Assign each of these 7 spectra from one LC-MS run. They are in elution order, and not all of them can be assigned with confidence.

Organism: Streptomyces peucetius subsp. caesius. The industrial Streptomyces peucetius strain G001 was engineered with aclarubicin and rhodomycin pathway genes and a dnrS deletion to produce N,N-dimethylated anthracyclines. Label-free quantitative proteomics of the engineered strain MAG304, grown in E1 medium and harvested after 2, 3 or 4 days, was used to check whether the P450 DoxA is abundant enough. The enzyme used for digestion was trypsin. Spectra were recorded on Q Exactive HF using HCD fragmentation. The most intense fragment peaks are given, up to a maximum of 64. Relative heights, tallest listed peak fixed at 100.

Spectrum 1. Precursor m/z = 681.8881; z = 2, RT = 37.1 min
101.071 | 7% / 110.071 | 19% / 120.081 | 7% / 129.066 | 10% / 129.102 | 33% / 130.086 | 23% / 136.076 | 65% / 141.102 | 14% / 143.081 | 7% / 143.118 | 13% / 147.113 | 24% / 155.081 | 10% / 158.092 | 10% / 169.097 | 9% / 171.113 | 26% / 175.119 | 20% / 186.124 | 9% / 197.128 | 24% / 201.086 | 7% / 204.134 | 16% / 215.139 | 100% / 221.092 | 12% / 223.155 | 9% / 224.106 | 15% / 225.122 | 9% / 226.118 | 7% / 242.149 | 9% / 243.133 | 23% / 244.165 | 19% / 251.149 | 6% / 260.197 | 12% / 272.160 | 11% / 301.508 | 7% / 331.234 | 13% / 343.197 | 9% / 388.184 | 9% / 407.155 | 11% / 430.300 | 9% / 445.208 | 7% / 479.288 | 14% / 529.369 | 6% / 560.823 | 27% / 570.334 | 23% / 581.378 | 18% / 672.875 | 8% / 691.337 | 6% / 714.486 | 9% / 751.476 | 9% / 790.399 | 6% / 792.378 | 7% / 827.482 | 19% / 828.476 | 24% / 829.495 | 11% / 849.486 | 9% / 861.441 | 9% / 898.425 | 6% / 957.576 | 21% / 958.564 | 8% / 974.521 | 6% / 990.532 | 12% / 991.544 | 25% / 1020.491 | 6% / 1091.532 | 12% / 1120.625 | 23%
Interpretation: EIYGADK(+57.02)VVALK
Est. probability: 75%
Could also be: something else (prob. 25%)
Peak annotations:
101.071 | 7% = internal GA-CO / 110.071 | 19% = ? / 120.081 | 7% = ? / 129.066 | 10% = internal GA / 129.102 | 33% = y1-H2O / 130.086 | 23% = y1-NH3 / 136.076 | 65% = immonium Y / 141.102 | 14% = ? / 143.081 | 7% = ? / 143.118 | 13% = internal VA-CO / 147.113 | 24% = y1 / 155.081 | 10% = ? / 158.092 | 10% = ? / 169.097 | 9% = ? / 171.113 | 26% = internal VA / 175.119 | 20% = ? / 186.124 | 9% = ? / 197.128 | 24% = ? / 201.086 | 7% = ? / 204.134 | 16% = ? / 215.139 | 100% = a2 / 221.092 | 12% = internal YG / 223.155 | 9% = ? / 224.106 | 15% = ? / 225.122 | 9% = b2-H2O / 226.118 | 7% = ? / 242.149 | 9% = ? / 243.133 | 23% = b2 / 244.165 | 19% = ? / 251.149 | 6% = ? / 260.197 | 12% = y2 / 272.160 | 11% = ? / 301.508 | 7% = ? / 331.234 | 13% = y3 / 343.197 | 9% = ? / 388.184 | 9% = b3-H2O / 407.155 | 11% = internal YGAD / 430.300 | 9% = y4 / 445.208 | 7% = b4-H2O / 479.288 | 14% = y9++ / 529.369 | 6% = y5 / 560.823 | 27% = y10++ / 570.334 | 23% = ? / 581.378 | 18% = ? / 672.875 | 8% = parent-H2O++ / 691.337 | 6% = ? / 714.486 | 9% = y6 / 751.476 | 9% = ? / 790.399 | 6% = ? / 792.378 | 7% = ? / 827.482 | 19% = ? / 828.476 | 24% = ? / 829.495 | 11% = ? / 849.486 | 9% = ? / 861.441 | 9% = ? / 898.425 | 6% = ? / 957.576 | 21% = y9 / 958.564 | 8% = ? / 974.521 | 6% = ? / 990.532 | 12% = ? / 991.544 | 25% = ? / 1020.491 | 6% = ? / 1091.532 | 12% = ? / 1120.625 | 23% = y10

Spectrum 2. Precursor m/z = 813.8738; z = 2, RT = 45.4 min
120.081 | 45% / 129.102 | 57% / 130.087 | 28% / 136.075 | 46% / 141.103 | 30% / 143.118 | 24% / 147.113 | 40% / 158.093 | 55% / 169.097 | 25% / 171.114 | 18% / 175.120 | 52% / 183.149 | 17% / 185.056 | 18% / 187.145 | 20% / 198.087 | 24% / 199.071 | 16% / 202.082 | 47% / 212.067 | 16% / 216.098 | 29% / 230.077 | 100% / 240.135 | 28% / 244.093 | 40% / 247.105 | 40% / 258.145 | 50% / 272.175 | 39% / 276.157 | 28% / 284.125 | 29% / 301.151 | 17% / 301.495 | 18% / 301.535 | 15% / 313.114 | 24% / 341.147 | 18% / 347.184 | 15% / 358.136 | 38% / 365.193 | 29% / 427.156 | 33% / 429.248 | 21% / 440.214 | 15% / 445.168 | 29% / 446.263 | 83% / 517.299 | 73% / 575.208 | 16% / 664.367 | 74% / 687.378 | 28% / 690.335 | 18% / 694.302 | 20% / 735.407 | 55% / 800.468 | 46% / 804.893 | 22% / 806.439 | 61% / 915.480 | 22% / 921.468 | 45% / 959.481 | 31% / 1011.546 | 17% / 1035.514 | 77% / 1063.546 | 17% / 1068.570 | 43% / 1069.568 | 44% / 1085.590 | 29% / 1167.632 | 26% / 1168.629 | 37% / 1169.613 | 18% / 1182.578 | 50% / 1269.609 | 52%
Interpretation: (+57.02)-GDQSFNDAAFAGLEK
Est. probability: 65%
Could also be: GD(+57.02)QSFNDAAFAGLEK (prob. 5%); something else (prob. 30%)
Localization is not certain.
Peak annotations (first sequence):
120.081 | 45% = immonium F / 129.102 | 57% = y1-H2O / 130.087 | 28% = y1-NH3 / 136.075 | 46% = ? / 141.103 | 30% = ? / 143.118 | 24% = internal GL-CO / 147.113 | 40% = y1 / 158.093 | 55% = ? / 169.097 | 25% = ? / 171.114 | 18% = internal GL / 175.120 | 52% = ? / 183.149 | 17% = ? / 185.056 | 18% = ? / 187.145 | 20% = ? / 198.087 | 24% = internal QS-H2O / 199.071 | 16% = ? / 202.082 | 47% = a2 / 212.067 | 16% = b2-H2O / 216.098 | 29% = internal QS / 230.077 | 100% = b2 / 240.135 | 28% = ? / 244.093 | 40% = internal DQ / 247.105 | 40% = ? / 258.145 | 50% = y2-H2O / 272.175 | 39% = ? / 276.157 | 28% = y2 / 284.125 | 29% = ? / 301.151 | 17% = ? / 301.495 | 18% = ? / 301.535 | 15% = ? / 313.114 | 24% = ? / 341.147 | 18% = ? / 347.184 | 15% = ? / 358.136 | 38% = b3 / 365.193 | 29% = ? / 427.156 | 33% = b4-H2O / 429.248 | 21% = ? / 440.214 | 15% = ? / 445.168 | 29% = b4 / 446.263 | 83% = y4 / 517.299 | 73% = y5 / 575.208 | 16% = b5-NH3 / 664.367 | 74% = y6 / 687.378 | 28% = ? / 690.335 | 18% = y13-H2O++ / 694.302 | 20% = ? / 735.407 | 55% = y7 / 800.468 | 46% = ? / 804.893 | 22% = ? / 806.439 | 61% = y8 / 915.480 | 22% = ? / 921.468 | 45% = y9 / 959.481 | 31% = ? / 1011.546 | 17% = ? / 1035.514 | 77% = y10 / 1063.546 | 17% = ? / 1068.570 | 43% = ? / 1069.568 | 44% = ? / 1085.590 | 29% = ? / 1167.632 | 26% = ? / 1168.629 | 37% = ? / 1169.613 | 18% = ? / 1182.578 | 50% = y11 / 1269.609 | 52% = y12

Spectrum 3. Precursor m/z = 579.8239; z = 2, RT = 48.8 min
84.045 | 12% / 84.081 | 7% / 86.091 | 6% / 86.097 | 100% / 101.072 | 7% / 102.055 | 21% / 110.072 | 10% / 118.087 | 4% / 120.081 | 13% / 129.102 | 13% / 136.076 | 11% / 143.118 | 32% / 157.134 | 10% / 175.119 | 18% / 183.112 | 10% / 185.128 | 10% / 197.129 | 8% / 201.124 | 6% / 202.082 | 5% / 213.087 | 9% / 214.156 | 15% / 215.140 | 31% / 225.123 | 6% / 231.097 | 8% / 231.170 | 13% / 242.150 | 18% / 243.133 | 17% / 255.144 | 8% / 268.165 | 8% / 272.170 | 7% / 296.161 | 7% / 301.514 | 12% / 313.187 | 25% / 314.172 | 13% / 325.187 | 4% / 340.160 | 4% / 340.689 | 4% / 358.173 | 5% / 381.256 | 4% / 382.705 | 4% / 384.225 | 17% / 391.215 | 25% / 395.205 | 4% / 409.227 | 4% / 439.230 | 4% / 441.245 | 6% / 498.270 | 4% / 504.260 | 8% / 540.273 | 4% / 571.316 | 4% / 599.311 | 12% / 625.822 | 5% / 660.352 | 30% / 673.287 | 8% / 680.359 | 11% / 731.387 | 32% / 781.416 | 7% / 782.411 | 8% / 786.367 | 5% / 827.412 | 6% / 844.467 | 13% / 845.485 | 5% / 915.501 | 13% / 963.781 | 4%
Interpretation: ELALAGVTMPR selected as M+1
Est. probability: 99%
Formula: C50H88N14O15S
Matched intensity: 54%
Bonds covered: 7 of 10
Peak annotations:
84.045 | 12% = immonium E-H2O / 84.081 | 7% = ? / 86.091 | 6% = ? / 86.097 | 100% = immonium L/I / 101.072 | 7% = ? / 102.055 | 21% = a1 / 110.072 | 10% = ? / 118.087 | 4% = ? / 120.081 | 13% = ? / 129.102 | 13% = ? / 136.076 | 11% = ? / 143.118 | 32% = ? / 157.134 | 10% = internal LA-CO / 175.119 | 18% = y1 / 183.112 | 10% = internal VT-H2O / 185.128 | 10% = internal LA / 197.129 | 8% = ? / 201.124 | 6% = internal VT / 202.082 | 5% = ? / 213.087 | 9% = ? / 214.156 | 15% = ? / 215.140 | 31% = a2 / 225.123 | 6% = b2-H2O / 231.097 | 8% = ? / 231.170 | 13% = ? / 242.150 | 18% = internal LAG / 243.133 | 17% = b2 / 255.144 | 8% = y2-NH3 / 268.165 | 8% = ? / 272.170 | 7% = y2 / 296.161 | 7% = b3-H2O / 301.514 | 12% = ? / 313.187 | 25% = internal ALAG / 314.172 | 13% = b3 / 325.187 | 4% = ? / 340.160 | 4% = ? / 340.689 | 4% = ? / 358.173 | 5% = ? / 381.256 | 4% = ? / 382.705 | 4% = ? / 384.225 | 17% = ? / 391.215 | 25% = ? / 395.205 | 4% = ? / 409.227 | 4% = ? / 439.230 | 4% = ? / 441.245 | 6% = ? / 498.270 | 4% = ? / 504.260 | 8% = y4 / 540.273 | 4% = ? / 571.316 | 4% = ? / 599.311 | 12% = ? / 625.822 | 5% = ? / 660.352 | 30% = y6 / 673.287 | 8% = ? / 680.359 | 11% = ? / 731.387 | 32% = y7 / 781.416 | 7% = ? / 782.411 | 8% = ? / 786.367 | 5% = ? / 827.412 | 6% = ? / 844.467 | 13% = y8 / 845.485 | 5% = ? / 915.501 | 13% = y9 / 963.781 | 4% = ?

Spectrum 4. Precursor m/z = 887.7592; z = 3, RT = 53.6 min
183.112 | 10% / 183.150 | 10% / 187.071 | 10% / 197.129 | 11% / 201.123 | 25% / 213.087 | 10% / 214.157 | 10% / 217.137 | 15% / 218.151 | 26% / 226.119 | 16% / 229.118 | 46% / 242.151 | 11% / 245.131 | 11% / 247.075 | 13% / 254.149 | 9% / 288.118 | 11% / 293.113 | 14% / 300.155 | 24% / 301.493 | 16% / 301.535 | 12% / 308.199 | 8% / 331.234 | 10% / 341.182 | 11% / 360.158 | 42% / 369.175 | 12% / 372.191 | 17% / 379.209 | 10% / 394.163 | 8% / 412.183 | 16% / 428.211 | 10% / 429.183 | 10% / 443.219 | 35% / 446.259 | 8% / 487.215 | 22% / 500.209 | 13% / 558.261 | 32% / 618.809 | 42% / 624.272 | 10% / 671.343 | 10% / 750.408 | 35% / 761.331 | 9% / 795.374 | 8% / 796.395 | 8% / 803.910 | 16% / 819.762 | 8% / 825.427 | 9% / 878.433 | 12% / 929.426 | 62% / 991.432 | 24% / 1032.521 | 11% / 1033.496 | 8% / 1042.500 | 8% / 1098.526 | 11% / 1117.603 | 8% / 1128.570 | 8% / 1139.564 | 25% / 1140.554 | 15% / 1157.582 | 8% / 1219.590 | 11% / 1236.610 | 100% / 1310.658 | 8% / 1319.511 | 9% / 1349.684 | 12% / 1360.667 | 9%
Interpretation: IDMLSAYETTGELPPIPAHHPQQD selected as M+1
Est. probability: 90%
Formula: C117H178N30O39S
Matched intensity: 42%
Bonds covered: 10 of 23
Peak annotations:
183.112 | 10% = ? / 183.150 | 10% = ? / 187.071 | 10% = ? / 197.129 | 11% = ? / 201.123 | 25% = a2 / 213.087 | 10% = ? / 214.157 | 10% = ? / 217.137 | 15% = ? / 218.151 | 26% = ? / 226.119 | 16% = ? / 229.118 | 46% = b2 / 242.151 | 11% = ? / 245.131 | 11% = ? / 247.075 | 13% = ? / 254.149 | 9% = ? / 288.118 | 11% = internal TGE / 293.113 | 14% = ? / 300.155 | 24% = internal GEL / 301.493 | 16% = ? / 301.535 | 12% = ? / 308.199 | 8% = ? / 331.234 | 10% = ? / 341.182 | 11% = ? / 360.158 | 42% = b3 / 369.175 | 12% = ? / 372.191 | 17% = ? / 379.209 | 10% = ? / 394.163 | 8% = internal YET / 412.183 | 16% = ? / 428.211 | 10% = ? / 429.183 | 10% = ? / 443.219 | 35% = ? / 446.259 | 8% = ? / 487.215 | 22% = y4 / 500.209 | 13% = ? / 558.261 | 32% = ? / 618.809 | 42% = y11++ / 624.272 | 10% = y5 / 671.343 | 10% = ? / 750.408 | 35% = ? / 761.331 | 9% = y6 / 795.374 | 8% = ? / 796.395 | 8% = ? / 803.910 | 16% = ? / 819.762 | 8% = ? / 825.427 | 9% = ? / 878.433 | 12% = ? / 929.426 | 62% = y8 / 991.432 | 24% = ? / 1032.521 | 11% = ? / 1033.496 | 8% = ? / 1042.500 | 8% = y9 / 1098.526 | 11% = ? / 1117.603 | 8% = ? / 1128.570 | 8% = ? / 1139.564 | 25% = y10 / 1140.554 | 15% = ? / 1157.582 | 8% = ? / 1219.590 | 11% = y11-NH3 / 1236.610 | 100% = y11 / 1310.658 | 8% = ? / 1319.511 | 9% = ? / 1349.684 | 12% = y12 / 1360.667 | 9% = ?

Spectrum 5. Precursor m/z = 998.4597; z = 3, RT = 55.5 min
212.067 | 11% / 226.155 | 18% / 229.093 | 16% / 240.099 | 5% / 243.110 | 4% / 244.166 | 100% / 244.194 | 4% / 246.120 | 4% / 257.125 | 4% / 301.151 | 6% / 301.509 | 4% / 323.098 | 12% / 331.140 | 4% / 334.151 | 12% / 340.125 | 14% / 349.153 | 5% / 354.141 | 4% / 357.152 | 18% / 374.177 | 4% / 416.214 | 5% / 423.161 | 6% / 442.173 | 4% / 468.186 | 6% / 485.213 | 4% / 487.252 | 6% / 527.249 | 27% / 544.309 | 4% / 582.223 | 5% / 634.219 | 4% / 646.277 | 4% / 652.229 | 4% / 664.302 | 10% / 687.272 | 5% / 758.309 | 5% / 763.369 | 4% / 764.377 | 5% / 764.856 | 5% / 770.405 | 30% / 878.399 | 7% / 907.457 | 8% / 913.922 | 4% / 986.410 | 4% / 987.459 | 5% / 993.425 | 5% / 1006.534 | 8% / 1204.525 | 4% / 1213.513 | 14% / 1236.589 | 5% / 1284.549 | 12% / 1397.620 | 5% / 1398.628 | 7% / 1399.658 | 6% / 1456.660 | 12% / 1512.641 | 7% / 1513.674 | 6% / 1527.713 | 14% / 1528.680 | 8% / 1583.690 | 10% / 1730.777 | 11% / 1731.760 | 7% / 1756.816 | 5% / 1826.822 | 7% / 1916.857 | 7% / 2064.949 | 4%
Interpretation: NNQQNSFWFADIAGYDDVHPEKGDPK selected as M+1
Est. probability: 98%
Formula: C133H186N36O44
Matched intensity: 61%
Bonds covered: 16 of 25
Peak annotations:
212.067 | 11% = b2-NH3 / 226.155 | 18% = y2-H2O / 229.093 | 16% = b2 / 240.099 | 5% = ? / 243.110 | 4% = internal NQ / 244.166 | 100% = y2 / 244.194 | 4% = ? / 246.120 | 4% = ? / 257.125 | 4% = internal QQ / 301.151 | 6% = internal KGD / 301.509 | 4% = ? / 323.098 | 12% = ? / 331.140 | 4% = internal NSF-H2O / 334.151 | 12% = ? / 340.125 | 14% = b3-NH3 / 349.153 | 5% = internal NSF / 354.141 | 4% = ? / 357.152 | 18% = b3 / 374.177 | 4% = ? / 416.214 | 5% = y4 / 423.161 | 6% = ? / 442.173 | 4% = ? / 468.186 | 6% = b4-NH3 / 485.213 | 4% = b4 / 487.252 | 6% = ? / 527.249 | 27% = internal PEKGD / 544.309 | 4% = y5 / 582.223 | 5% = b5-NH3 / 634.219 | 4% = ? / 646.277 | 4% = ? / 652.229 | 4% = ? / 664.302 | 10% = ? / 687.272 | 5% = ? / 758.309 | 5% = ? / 763.369 | 4% = ? / 764.377 | 5% = ? / 764.856 | 5% = ? / 770.405 | 30% = y7 / 878.399 | 7% = y16++ / 907.457 | 8% = y8 / 913.922 | 4% = y17++ / 986.410 | 4% = ? / 987.459 | 5% = y18++ / 993.425 | 5% = ? / 1006.534 | 8% = y9 / 1204.525 | 4% = ? / 1213.513 | 14% = ? / 1236.589 | 5% = y11 / 1284.549 | 12% = ? / 1397.620 | 5% = ? / 1398.628 | 7% = ? / 1399.658 | 6% = y12 / 1456.660 | 12% = y13 / 1512.641 | 7% = ? / 1513.674 | 6% = ? / 1527.713 | 14% = y14 / 1528.680 | 8% = ? / 1583.690 | 10% = ? / 1730.777 | 11% = ? / 1731.760 | 7% = ? / 1756.816 | 5% = ? / 1826.822 | 7% = y17 / 1916.857 | 7% = ? / 2064.949 | 4% = ?

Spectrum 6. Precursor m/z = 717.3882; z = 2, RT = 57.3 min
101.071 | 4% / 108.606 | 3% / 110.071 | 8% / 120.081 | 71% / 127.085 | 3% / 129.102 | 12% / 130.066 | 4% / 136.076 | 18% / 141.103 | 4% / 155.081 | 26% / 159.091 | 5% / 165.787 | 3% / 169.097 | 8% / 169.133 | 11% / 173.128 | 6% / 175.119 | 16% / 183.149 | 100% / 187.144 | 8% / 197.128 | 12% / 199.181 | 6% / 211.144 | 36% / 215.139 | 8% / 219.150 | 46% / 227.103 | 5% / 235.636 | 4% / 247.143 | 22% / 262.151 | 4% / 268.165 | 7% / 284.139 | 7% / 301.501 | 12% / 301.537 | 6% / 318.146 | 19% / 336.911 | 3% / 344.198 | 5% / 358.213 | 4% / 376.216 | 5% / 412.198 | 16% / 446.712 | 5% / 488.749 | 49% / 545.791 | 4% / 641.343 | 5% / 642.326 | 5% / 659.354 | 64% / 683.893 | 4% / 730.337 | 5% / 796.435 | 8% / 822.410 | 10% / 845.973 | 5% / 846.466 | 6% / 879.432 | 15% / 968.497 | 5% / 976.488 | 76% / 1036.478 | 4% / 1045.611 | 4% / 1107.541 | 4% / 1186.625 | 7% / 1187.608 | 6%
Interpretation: FVPLPGYPWQTK selected as M+1
Est. probability: 99%
Formula: C72H101N15O16
Matched intensity: 79%
Bonds covered: 7 of 11
Peak annotations:
101.071 | 4% = immonium Q / 108.606 | 3% = ? / 110.071 | 8% = ? / 120.081 | 71% = immonium F / 127.085 | 3% = internal PG-CO / 129.102 | 12% = y1-H2O / 130.066 | 4% = ? / 136.076 | 18% = immonium Y / 141.103 | 4% = ? / 155.081 | 26% = internal PG / 159.091 | 5% = immonium W / 165.787 | 3% = ? / 169.097 | 8% = ? / 169.133 | 11% = internal VP-CO / 173.128 | 6% = ? / 175.119 | 16% = ? / 183.149 | 100% = internal PL-CO / 187.144 | 8% = ? / 197.128 | 12% = internal VP / 199.181 | 6% = ? / 211.144 | 36% = internal PL / 215.139 | 8% = ? / 219.150 | 46% = a2 / 227.103 | 5% = ? / 235.636 | 4% = ? / 247.143 | 22% = b2 / 262.151 | 4% = ? / 268.165 | 7% = internal LPG / 284.139 | 7% = internal PW / 301.501 | 12% = ? / 301.537 | 6% = ? / 318.146 | 19% = internal PGY / 336.911 | 3% = ? / 344.198 | 5% = b3 / 358.213 | 4% = y3-H2O / 376.216 | 5% = y3 / 412.198 | 16% = internal PWQ / 446.712 | 5% = ? / 488.749 | 49% = y8++ / 545.791 | 4% = ? / 641.343 | 5% = y5-H2O / 642.326 | 5% = y5-NH3 / 659.354 | 64% = y5 / 683.893 | 4% = ? / 730.337 | 5% = ? / 796.435 | 8% = ? / 822.410 | 10% = y6 / 845.973 | 5% = ? / 846.466 | 6% = ? / 879.432 | 15% = y7 / 968.497 | 5% = ? / 976.488 | 76% = y8 / 1036.478 | 4% = ? / 1045.611 | 4% = ? / 1107.541 | 4% = ? / 1186.625 | 7% = y10 / 1187.608 | 6% = ?

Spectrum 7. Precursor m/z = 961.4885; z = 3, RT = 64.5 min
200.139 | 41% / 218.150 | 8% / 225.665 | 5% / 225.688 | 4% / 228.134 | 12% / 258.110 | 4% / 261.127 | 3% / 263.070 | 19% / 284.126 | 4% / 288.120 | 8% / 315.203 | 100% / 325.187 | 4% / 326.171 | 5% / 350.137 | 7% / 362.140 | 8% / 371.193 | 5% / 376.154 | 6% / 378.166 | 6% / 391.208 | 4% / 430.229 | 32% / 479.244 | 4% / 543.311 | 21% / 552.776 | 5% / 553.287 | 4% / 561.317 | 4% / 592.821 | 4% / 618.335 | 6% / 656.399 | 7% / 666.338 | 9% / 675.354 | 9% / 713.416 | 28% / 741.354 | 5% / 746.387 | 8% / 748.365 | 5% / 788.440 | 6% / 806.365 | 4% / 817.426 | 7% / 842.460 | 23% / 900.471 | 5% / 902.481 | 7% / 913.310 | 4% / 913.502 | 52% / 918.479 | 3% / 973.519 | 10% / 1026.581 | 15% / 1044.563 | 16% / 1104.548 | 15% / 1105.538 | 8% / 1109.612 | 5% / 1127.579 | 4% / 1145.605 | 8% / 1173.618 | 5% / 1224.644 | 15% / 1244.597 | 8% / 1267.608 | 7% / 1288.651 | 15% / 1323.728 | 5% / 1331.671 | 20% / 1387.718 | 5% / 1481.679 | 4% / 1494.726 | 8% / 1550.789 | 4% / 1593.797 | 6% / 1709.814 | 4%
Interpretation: NLPVGHGLNAATGEYVDM(+15.99)IAEGIIDPAK selected as M+1
Est. probability: 99%
Formula: C126H201N33O42S
Matched intensity: 83%
Bonds covered: 22 of 27
Peak annotations:
200.139 | 41% = a2 / 218.150 | 8% = y2 / 225.665 | 5% = ? / 225.688 | 4% = ? / 228.134 | 12% = b2 / 258.110 | 4% = internal AEG / 261.127 | 3% = internal M(+15.99)I / 263.070 | 19% = internal DM(+15.99) / 284.126 | 4% = internal DPA / 288.120 | 8% = internal TGE / 315.203 | 100% = y3 / 325.187 | 4% = b3 / 326.171 | 5% = internal IDP / 350.137 | 7% = internal GEY / 362.140 | 8% = internal VDM(+15.99) / 371.193 | 5% = internal IAEG / 376.154 | 6% = internal DM(+15.99)I / 378.166 | 6% = internal YVD / 391.208 | 4% = internal PVGH / 430.229 | 32% = y4 / 479.244 | 4% = ? / 543.311 | 21% = y5 / 552.776 | 5% = ? / 553.287 | 4% = ? / 561.317 | 4% = internal PVGHGL / 592.821 | 4% = ? / 618.335 | 6% = b6 / 656.399 | 7% = y6 / 666.338 | 9% = b14++ / 675.354 | 9% = b7 / 713.416 | 28% = y7 / 741.354 | 5% = ? / 746.387 | 8% = ? / 748.365 | 5% = ? / 788.440 | 6% = b8 / 806.365 | 4% = ? / 817.426 | 7% = ? / 842.460 | 23% = y8 / 900.471 | 5% = ? / 902.481 | 7% = b9 / 913.310 | 4% = ? / 913.502 | 52% = y9 / 918.479 | 3% = ? / 973.519 | 10% = b10 / 1026.581 | 15% = y10 / 1044.563 | 16% = b11 / 1104.548 | 15% = ? / 1105.538 | 8% = ? / 1109.612 | 5% = y11-CH4SO / 1127.579 | 4% = ? / 1145.605 | 8% = b12 / 1173.618 | 5% = y11 / 1224.644 | 15% = y12-CH4SO / 1244.597 | 8% = ? / 1267.608 | 7% = ? / 1288.651 | 15% = y12 / 1323.728 | 5% = ? / 1331.671 | 20% = b14 / 1387.718 | 5% = y13 / 1481.679 | 4% = ? / 1494.726 | 8% = b15 / 1550.789 | 4% = y14 / 1593.797 | 6% = b16 / 1709.814 | 4% = ?